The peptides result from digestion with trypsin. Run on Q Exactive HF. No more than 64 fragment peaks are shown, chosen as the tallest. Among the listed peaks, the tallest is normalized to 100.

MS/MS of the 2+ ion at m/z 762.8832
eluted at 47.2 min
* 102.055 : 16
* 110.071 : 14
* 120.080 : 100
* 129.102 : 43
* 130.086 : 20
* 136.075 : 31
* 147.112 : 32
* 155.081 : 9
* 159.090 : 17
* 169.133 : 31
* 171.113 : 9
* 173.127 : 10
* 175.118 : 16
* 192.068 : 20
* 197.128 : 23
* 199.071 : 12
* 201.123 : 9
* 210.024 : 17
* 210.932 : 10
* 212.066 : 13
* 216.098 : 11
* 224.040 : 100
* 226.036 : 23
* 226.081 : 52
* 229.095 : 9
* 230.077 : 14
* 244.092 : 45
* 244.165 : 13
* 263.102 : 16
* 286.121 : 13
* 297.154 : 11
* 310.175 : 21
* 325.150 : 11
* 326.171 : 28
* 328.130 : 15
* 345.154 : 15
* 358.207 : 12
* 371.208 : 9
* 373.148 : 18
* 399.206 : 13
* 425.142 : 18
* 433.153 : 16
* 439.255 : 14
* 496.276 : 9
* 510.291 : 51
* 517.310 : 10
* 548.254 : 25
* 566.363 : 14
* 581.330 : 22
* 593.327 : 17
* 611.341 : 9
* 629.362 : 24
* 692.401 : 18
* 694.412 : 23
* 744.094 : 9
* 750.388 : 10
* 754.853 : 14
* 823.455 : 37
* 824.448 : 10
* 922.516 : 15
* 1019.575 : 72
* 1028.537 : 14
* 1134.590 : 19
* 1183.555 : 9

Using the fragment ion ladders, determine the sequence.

The precursor ion at m/z 762.8832 carries charge 2+, so its neutral mass is 1523.752 Da.

The y series goes from the C-terminus, and its starting value is water plus a proton (19.018):
y1 147.112: +128.094 = K
y2 310.175: +163.063 = Y
y4 510.291: +200.116 = a gap, perhaps L/I + S, or T + V
y5 581.330: +71.039 = A
y6 694.412: +113.082 = L/I
y7 823.455: +129.043 = E
y8 922.516: +99.061 = V
y9 1019.575: +97.059 = P
y10 1134.590: +115.015 = D
MH+ - last y ion: 390.17 = a gap, not read here

From these steps alone: [gap 390.17]DPVELA[gap 200.116]YK. L is written for L/I.

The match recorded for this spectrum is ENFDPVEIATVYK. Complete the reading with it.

The gap of 390.17 is ENF, calculated 390.154.
The gap of 200.116 is TV, calculated 200.116.
Whole peptide: calculated 1523.751 Da, measured 1523.752.

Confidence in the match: 0.99
Marked peaks:
mz,ion
102.055,a1
120.080,imm F
129.102,y1-H2O
130.086,y1-NH3
136.075,imm Y
147.112,y1
169.133,PV-CO internal
173.127,TV-CO internal
197.128,PV internal
201.123,TV internal
216.098,a2
226.081,b2-H2O
244.092,b2
263.102,FD internal
310.175,y2
326.171,PVE internal
373.148,b3-H2O
439.255,PVEI internal
510.291,y4
581.330,y5
611.341,PVEIAT internal
694.412,y6
823.455,y7
922.516,y8
1019.575,y9
1134.590,y10